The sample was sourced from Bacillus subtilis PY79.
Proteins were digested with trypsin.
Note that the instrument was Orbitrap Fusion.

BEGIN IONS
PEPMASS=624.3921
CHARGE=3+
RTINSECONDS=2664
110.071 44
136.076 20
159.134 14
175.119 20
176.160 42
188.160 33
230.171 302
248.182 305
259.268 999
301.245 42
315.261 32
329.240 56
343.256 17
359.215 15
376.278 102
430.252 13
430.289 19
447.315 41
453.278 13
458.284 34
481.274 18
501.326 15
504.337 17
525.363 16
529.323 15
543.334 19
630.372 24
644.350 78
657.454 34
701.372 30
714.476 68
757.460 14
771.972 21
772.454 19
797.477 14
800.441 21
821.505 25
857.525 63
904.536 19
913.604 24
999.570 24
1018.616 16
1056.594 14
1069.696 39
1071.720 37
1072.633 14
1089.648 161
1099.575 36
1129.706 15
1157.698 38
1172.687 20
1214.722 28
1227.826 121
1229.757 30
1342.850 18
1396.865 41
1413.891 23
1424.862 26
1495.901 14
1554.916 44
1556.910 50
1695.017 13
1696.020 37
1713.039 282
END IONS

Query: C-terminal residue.
K, lysine.

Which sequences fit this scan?
[+229.1629]-VEADGVK[+229.1629]GPIAK[+229.1629], very strong

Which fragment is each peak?
y1	376.278
y2	447.315
y4	657.454
y5	714.476
y8	1227.826
y9	1342.850
y10	1413.891
y11++	771.972
b1	329.240
b2	458.284
b3	529.323
b4	644.350
b5	701.372
b6	800.441
b7	1157.698
b8	1214.722
b10	1424.862
b11	1495.901
y10-NH3	1396.865
a1	301.245
a2	430.289
a3	501.326
a7	1129.706
whole tag	230.171

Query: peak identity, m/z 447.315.
m/z 447.315 is y2: the last 2 residues (AK), charge 1+.

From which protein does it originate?
Aspartate--tRNA(Asp/Asn) ligase (aspS, O32038), residues 361 to 372.

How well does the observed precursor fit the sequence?
Computed m/z 624.3905, giving +2.6 ppm error.